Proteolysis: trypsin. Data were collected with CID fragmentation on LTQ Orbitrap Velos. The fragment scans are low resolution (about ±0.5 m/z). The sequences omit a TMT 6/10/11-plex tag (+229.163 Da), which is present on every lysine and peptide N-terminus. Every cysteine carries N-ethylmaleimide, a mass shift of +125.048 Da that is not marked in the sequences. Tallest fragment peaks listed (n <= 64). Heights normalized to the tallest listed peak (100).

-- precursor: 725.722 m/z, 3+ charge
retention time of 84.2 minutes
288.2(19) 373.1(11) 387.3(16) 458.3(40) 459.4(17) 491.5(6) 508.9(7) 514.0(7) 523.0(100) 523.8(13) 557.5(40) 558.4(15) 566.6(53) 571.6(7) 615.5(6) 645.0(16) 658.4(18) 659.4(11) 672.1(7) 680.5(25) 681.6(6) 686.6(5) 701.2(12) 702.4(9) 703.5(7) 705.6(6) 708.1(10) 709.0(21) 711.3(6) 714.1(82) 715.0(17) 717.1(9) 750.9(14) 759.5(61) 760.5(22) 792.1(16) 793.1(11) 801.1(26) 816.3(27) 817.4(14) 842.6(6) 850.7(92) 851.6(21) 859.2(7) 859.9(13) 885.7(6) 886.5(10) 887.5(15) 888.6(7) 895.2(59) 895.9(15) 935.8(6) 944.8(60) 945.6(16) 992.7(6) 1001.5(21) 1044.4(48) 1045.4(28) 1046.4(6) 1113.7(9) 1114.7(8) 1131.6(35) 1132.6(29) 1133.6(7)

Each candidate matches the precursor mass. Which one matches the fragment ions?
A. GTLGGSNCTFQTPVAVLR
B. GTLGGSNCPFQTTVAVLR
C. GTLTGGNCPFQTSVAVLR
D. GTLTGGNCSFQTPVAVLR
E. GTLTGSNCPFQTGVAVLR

Candidate B: GTLGGSNCPFQTTVAVLR.

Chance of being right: 0.99
Assignments:
y2 288.2
y3 387.3
y4 458.3
y4 iso1 459.4
y9-H2O++ 508.9
b8++ 523.0
y5 557.5
y10++ 566.6
b9++ 571.6
b5 615.5
b10++ 645.0
y6 658.4
y11++ 680.5
b11++ 709.0
y7 or b12++ 759.5
b7 816.3
b7 iso1 817.4
b14-H2O++ 850.7
b14++ 859.9
y8 887.5
y8 iso1 888.6
b15++ 895.2
b16++ or y17++ 944.8
b8 1044.4
b8 iso1 1045.4
y10 1131.6
y10 iso1 1132.6